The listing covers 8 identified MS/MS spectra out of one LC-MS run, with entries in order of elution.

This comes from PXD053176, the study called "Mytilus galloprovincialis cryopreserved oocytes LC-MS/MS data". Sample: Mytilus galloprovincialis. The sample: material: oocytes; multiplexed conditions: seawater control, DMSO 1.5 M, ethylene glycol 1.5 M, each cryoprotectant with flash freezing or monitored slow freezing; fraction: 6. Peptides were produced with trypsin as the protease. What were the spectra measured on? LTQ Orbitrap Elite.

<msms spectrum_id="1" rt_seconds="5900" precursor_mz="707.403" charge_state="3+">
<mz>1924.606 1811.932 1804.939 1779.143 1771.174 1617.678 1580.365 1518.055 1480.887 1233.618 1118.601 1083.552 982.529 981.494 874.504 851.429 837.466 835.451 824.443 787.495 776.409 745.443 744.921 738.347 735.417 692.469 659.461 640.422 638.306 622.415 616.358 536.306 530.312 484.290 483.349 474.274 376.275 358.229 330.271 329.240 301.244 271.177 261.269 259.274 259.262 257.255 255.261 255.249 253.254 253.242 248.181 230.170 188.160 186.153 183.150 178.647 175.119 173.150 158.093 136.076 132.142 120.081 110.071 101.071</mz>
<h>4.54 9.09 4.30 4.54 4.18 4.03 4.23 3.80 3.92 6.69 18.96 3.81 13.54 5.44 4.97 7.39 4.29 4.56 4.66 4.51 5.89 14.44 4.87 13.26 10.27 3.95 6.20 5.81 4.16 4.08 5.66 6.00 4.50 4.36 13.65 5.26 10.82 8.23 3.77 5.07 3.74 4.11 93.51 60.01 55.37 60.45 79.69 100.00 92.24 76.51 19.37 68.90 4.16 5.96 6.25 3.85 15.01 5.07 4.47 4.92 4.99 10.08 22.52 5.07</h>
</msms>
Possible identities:
- [TMT6plex]-QATK[TMT6plex]DAGTISGMNVLR | very likely, 90%
Molecular formula: C84[13C]8H160N24[15N]2O28S
Cleavages seen: 8 of 15
Stretches of unproven order: A2-T3, A6-T8, S10-G11, M12-L15
Interpreted peaks: Q immonium = 101.071; y1-17 = 158.093; y1 = 175.119; whole tag = 230.170; y2-17 = 271.177; b1 = 358.229; y4-17 = 484.290; b3 = 530.312; b8^2 = 616.358; b11^2 = 744.921; y7 = 776.409; y14-18^2 = 837.466; y11 = 1118.601; y12 = 1233.618

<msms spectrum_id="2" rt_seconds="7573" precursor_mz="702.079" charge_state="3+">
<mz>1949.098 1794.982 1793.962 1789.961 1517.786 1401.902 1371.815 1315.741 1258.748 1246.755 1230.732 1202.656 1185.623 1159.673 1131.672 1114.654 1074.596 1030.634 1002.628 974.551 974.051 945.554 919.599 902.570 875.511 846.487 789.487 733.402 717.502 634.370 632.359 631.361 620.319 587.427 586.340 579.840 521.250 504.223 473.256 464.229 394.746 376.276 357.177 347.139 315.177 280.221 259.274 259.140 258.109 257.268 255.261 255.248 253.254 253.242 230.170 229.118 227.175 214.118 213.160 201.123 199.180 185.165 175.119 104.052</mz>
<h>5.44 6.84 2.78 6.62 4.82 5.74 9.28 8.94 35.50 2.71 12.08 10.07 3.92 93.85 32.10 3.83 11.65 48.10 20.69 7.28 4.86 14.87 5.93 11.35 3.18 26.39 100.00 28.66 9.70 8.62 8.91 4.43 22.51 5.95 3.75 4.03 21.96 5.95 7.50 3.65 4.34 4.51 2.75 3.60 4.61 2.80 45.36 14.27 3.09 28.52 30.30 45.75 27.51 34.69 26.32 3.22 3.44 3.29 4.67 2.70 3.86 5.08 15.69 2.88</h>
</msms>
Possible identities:
- [TMT6plex]-K[TMT6plex]SDIQEVILVGGMTR | near certain, 99%
Molecular formula: C86[13C]8H164N22[15N]2O27S
Cleavages seen: 11 of 14
Organism: Mytilus galloprovincialis
Stretches of unproven order: S2-D3, G12-T14
Interpreted peaks: M immonium = 104.052; y1 = 175.119; int VI-28 = 185.165; int IL-28 = 199.180; int DI-28 = 201.123; int VI = 213.160; int VGG = 214.118; int IL = 227.175; int DI = 229.118; whole tag = 230.170; int QE = 258.109; y2-17 = 259.140; int GGMT = 347.139; int DIQ = 357.177; y4 = 464.229; y5-17 = 504.223; y5 = 521.250; b1 = 587.427; y6 = 620.319; y7 = 733.402; b3 = 789.487; y8 = 846.487; b4 = 902.570; y9 = 945.554; a5 = 1002.628; b5 = 1030.634; y10 = 1074.596; a6 = 1131.672; b6 = 1159.673; y11-17 = 1185.623; y11 = 1202.656; b7 = 1258.748; y12 = 1315.741; b8 = 1371.815; y14 = 1517.786

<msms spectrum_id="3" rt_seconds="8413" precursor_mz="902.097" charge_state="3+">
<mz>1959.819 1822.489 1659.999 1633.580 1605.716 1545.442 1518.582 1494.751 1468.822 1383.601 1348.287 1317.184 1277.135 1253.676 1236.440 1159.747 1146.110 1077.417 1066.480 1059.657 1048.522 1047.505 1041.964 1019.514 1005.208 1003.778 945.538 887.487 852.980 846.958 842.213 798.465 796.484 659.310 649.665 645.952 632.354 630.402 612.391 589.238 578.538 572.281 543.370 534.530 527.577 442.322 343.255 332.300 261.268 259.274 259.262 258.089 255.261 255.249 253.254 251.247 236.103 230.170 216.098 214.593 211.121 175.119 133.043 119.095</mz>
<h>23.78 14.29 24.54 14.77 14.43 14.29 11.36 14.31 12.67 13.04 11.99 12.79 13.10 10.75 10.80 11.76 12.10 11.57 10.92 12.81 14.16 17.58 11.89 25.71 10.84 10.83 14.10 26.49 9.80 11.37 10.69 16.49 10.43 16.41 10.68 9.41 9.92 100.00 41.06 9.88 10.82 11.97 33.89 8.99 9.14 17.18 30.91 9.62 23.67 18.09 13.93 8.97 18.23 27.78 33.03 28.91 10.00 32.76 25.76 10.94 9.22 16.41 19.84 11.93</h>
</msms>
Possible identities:
- [TMT6plex]-LVTSPC[Carbamidomethyl]C[Carbamidomethyl]IVTSQYGWSANM[Oxidation]ER | very likely, 90%
Molecular formula: C112[13C]4H183N30[15N]O37S3
Cleavages seen: 7 of 20
Stretches of unproven order: P5-C6, I8-E20
Interpreted peaks: C(cam) immonium = 133.043; y1 = 175.119; whole tag = 230.170; b1 = 343.255; b2 = 442.322; b3 = 543.370; y5-64 = 572.281; b4-18 = 612.391; b4 = 630.402; y6-64 = 659.310; b6 = 887.487; b7 = 1047.505; y16-18 = 1959.819

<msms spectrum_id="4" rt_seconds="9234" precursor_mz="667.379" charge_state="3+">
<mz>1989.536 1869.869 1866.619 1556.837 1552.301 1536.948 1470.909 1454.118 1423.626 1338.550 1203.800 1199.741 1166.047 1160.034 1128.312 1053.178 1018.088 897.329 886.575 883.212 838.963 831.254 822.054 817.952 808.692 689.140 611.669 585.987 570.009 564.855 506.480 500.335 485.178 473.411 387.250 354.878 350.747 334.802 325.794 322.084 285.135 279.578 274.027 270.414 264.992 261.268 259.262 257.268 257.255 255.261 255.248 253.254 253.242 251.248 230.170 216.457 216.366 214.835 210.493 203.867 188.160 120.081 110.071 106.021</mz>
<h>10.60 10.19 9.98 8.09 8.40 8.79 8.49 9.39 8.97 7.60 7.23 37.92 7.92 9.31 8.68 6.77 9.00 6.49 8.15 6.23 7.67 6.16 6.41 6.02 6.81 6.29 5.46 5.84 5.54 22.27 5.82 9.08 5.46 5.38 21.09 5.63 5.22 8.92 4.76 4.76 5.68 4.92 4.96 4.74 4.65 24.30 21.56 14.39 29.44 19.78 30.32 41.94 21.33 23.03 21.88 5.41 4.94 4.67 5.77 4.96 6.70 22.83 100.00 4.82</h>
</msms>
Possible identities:
- [TMT6plex]-K[TMT6plex]ADLIEAINDHFGV | very likely, 90%
Molecular formula: C85[13C]8H148N20[15N]2O26
Cleavages seen: 5 of 13
Organism: Mytilus galloprovincialis
Stretches of unproven order: K1-D3, I8-V14
Interpreted peaks: H immonium = 110.071; F immonium = 120.081; whole tag = 230.170; b3^2 = 387.250; b5^2 = 500.335; b6^2 = 564.855; b4 = 886.575; b7 = 1199.741

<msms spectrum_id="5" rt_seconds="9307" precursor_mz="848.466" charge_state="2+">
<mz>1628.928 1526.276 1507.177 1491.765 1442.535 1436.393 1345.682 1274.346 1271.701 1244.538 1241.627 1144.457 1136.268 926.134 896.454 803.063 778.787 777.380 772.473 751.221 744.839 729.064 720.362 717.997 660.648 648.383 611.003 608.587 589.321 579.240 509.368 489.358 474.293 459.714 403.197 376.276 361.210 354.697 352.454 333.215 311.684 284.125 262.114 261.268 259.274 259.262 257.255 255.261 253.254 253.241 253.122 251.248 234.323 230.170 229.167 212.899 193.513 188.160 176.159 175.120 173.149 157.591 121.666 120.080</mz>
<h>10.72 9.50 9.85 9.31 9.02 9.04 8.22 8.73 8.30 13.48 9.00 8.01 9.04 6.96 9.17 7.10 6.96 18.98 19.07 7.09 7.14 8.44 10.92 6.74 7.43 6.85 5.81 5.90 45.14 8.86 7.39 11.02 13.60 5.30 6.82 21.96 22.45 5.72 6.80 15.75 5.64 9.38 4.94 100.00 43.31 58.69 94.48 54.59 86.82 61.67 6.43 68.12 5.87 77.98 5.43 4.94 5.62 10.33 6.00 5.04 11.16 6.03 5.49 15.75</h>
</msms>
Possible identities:
- [TMT6plex]-MLDMGFGPEIK[TMT6plex] | near certain, 99%
Molecular formula: C71[13C]8H128N14[15N]2O20S2
Cleavages seen: 8 of 10
Stretches of unproven order: G7-E9
Interpreted peaks: F immonium = 120.080; whole tag = 230.170; a1 = 333.215; b1 = 361.210; y1 = 376.276; b2 = 474.293; y2 = 489.358; b3 = 589.321; b4 = 720.362; y5 = 772.473; b5 = 777.380

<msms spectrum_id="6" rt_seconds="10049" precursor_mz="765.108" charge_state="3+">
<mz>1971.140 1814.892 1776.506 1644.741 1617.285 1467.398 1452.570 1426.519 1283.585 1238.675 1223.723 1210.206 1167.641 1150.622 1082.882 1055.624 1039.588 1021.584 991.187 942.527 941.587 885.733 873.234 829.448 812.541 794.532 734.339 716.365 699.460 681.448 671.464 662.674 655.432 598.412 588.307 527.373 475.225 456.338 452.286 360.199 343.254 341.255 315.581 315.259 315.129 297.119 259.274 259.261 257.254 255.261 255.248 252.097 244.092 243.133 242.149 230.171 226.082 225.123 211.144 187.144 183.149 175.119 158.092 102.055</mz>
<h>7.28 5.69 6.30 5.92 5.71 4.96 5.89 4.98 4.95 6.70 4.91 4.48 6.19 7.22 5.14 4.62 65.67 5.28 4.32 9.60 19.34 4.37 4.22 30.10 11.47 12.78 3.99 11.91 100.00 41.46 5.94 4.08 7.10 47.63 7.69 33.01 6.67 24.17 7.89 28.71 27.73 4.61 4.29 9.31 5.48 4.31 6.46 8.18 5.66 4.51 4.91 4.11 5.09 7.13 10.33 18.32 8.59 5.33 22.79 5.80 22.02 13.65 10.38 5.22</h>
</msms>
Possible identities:
- [TMT6plex]-IIAATIENAQPILQIDNAR | near certain, 99%
Molecular formula: C98[13C]4H174N27[15N]O31
Cleavages seen: 17 of 18
Organism: Homo sapiens
Stretches of unproven order: N17-A18
Interpreted peaks: E immonium = 102.055; y1-17 = 158.092; y1 = 175.119; int PI-28 = 183.149; int PI = 211.144; int IE-18 = 225.123; int EN-18 = 226.082; whole tag = 230.171; int LQ = 242.149; int IE = 243.133; int EN = 244.092; int ENA-18 = 297.119; int ENA = 315.129; a1 = 315.259; b1 = 343.254; y3 = 360.199; int QPIL = 452.286; b2 = 456.338; y4 = 475.225; b3 = 527.373; y5 = 588.307; b4 = 598.412; a5 = 671.464; b5-18 = 681.448; b5 = 699.460; y6 = 716.365; b6-18 = 794.532; b6 = 812.541; y7 = 829.448; b7 = 941.587; y8 = 942.527; y9-18 = 1021.584; y9 = 1039.588; b8 = 1055.624; y10-17 = 1150.622; y10 = 1167.641; y11 = 1238.675

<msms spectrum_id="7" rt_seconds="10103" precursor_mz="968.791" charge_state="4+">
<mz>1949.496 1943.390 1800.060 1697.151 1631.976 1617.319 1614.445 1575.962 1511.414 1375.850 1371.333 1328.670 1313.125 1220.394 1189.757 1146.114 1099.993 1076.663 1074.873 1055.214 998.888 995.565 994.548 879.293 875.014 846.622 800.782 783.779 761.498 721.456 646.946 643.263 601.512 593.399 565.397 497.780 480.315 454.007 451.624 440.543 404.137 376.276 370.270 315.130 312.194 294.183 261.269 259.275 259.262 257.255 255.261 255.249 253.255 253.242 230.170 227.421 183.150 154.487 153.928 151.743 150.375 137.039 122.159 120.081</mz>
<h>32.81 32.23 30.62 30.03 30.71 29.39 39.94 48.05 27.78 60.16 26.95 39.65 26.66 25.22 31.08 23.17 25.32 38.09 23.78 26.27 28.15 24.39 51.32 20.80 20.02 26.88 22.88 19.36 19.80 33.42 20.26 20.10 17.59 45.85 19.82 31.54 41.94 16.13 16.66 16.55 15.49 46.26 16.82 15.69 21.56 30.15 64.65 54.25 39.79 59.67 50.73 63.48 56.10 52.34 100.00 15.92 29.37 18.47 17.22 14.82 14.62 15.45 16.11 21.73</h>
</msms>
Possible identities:
- [TMT6plex]-LHLQGTDYGNFLANEPSPLTVSVIDDK[TMT6plex]LK[TMT6plex] | very likely, 90%
Molecular formula: C167[13C]12H286N39[15N]3O52
Cleavages seen: 11 of 28
Organism: Mytilus galloprovincialis
Stretches of unproven order: L1-H2, G5-D7, Y8-N10, F11-L19, T20-V21, S22-V23, K27-L28
Interpreted peaks: F immonium = 120.081; whole tag = 230.170; int PLT-18 = 294.183; int PLT = 312.194; int ANE = 315.130; y1 = 376.276; b2 = 480.315; b7^2 = 497.780; a3 = 565.397; b3 = 593.399; b4 = 721.456; y3 = 846.622; b7 = 994.548; y5 = 1076.663; y6 = 1189.757; b10 = 1328.670; y8 = 1375.850; y10 = 1575.962

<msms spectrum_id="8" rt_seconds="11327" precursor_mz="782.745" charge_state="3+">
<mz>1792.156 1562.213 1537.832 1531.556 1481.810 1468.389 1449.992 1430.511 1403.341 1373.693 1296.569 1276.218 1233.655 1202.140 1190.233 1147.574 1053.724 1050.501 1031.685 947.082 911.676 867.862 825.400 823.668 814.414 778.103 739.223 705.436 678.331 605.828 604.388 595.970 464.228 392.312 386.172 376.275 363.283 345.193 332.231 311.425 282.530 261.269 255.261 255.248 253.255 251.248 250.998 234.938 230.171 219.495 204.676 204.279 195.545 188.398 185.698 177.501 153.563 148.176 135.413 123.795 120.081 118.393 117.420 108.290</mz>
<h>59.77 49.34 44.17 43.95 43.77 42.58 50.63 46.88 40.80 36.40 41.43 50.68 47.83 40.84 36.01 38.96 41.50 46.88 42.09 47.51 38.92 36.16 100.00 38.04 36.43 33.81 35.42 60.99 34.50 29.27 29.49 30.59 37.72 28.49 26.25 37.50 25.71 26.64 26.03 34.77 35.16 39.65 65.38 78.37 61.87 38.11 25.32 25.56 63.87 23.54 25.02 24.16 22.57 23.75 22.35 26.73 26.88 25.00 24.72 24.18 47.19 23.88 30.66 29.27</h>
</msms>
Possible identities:
- [TMT6plex]-TDMTFPAGFMDVVTIDK[TMT6plex] | very likely, 90%
Molecular formula: C100[13C]8H170N20[15N]2O31S2
Cleavages seen: 6 of 16
Organism: Mytilus galloprovincialis
Stretches of unproven order: T1-T4, P6-G8, F9-V13, I15-D16
Interpreted peaks: F immonium = 120.081; whole tag = 230.171; y1 = 376.275; y3 = 604.388; b4 = 678.331; y4 = 705.436; b5 = 825.400; b8 = 1050.501